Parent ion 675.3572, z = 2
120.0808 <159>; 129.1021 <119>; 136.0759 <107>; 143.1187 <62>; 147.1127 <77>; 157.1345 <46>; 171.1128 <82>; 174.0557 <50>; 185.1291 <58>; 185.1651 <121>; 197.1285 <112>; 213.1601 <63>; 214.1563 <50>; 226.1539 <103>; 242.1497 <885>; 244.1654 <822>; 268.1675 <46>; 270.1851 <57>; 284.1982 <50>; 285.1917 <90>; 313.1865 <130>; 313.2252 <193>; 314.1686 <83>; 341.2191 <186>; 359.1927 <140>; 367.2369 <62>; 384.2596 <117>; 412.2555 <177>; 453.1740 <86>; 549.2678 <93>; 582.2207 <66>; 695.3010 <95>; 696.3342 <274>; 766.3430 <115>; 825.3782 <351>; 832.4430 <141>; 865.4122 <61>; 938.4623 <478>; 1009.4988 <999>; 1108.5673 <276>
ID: AGLVALEFW[+3.9949]DPK
How sure: 90%
Could also be: -
PTMs: oxidation to kynurenine on W9; Error: -2.1 ppm; Matched intensity: 85%; Bonds covered: 9 of 11; Protein: Dipeptidyl peptidase 3 (AO090023000980, Q2UG48)
Identified fragments:
120.0808 → Imm-F
129.1021 → y1-H2O
143.1187 → int(GL-CO)
147.1127 → y1
157.1345 → int(AL-CO)
171.1128 → int(GL)
185.1291 → int(AL)
185.1651 → int(LV-CO)
213.1601 → int(LV)
214.1563 → a3
226.1539 → y2-H2O
242.1497 → b3
244.1654 → y2
284.1982 → int(LVA)
313.2252 → a4
314.1686 → int(ALE)
341.2191 → b4
359.1927 → y3
384.2596 → a5
412.2555 → b5
453.1740 → int(FW[+3.9949]D)
549.2678 → y4
582.2207 → int(EFW[+3.9949]D)
696.3342 → y5
825.3782 → y6
938.4623 → y7
1009.4988 → y8
1108.5673 → y9

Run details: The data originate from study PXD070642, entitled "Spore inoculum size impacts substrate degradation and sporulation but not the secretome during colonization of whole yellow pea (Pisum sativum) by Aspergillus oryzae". The study's record names Lathyrus oleraceus and Aspergillus oryzae RIB40. Aqueous extracts of colonized peas; SDC lysis, TCEP/CAA reduction-alkylation, Lys-C/trypsin digestion, C18 cleanup; nanoLC C18 85 min gradient, Orbitrap Exploris 480 DDA HCD, technical triplicates. Experimental condition: material: aqueous extract of colonized pea; time: 7 days; medium: whole yellow pea (solid-state fermentation). Proteins were cut into peptides with trypsin. The instrument was Orbitrap Exploris 480.